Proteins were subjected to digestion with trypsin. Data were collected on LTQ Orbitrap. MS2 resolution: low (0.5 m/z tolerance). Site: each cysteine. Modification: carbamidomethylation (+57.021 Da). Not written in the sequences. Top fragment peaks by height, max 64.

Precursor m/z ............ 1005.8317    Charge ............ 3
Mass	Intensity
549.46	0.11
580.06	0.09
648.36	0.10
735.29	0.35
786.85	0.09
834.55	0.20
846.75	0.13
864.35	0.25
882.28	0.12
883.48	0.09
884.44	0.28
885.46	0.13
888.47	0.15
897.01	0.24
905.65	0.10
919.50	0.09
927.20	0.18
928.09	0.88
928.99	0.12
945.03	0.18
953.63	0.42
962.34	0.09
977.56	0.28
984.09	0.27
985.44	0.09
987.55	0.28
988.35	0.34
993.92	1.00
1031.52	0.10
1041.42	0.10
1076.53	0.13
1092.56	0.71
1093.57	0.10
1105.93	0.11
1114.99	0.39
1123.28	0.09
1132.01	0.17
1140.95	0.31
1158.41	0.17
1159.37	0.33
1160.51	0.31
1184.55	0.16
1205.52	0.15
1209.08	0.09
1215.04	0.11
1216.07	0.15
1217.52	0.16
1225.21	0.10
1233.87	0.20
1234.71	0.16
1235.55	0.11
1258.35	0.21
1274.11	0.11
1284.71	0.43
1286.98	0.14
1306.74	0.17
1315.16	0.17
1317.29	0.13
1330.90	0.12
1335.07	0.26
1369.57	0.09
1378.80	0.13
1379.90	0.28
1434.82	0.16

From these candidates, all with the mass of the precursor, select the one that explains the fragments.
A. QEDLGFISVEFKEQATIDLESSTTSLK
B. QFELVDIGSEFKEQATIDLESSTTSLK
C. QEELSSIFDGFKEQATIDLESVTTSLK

C. For the b and y ions, the match counts are 7 for A, 6 for B and 26 for C.

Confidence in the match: 0.99
Annotation: 549.46 (y5), 648.36 (y6), 735.29 (y7), 864.35 (y8), 882.28 (y16++), 897.01 (b16-H2O++), 953.63 (b17-H2O++), 962.34 (b17++), 977.56 (y9), 984.09 (y18++), 1041.42 (y19++), 1076.53 (b19++), 1092.56 (y10), 1093.57 (y10 isotope), 1114.99 (y20++), 1140.95 (b20++), 1184.55 (b21++), 1205.52 (y11), 1215.04 (y22++), 1225.21 (b22-H2O++), 1284.71 (b23++), 1306.74 (y12), 1315.16 (y24++), 1335.07 (b24++), 1378.80 (b25++), 1379.90 (y25++)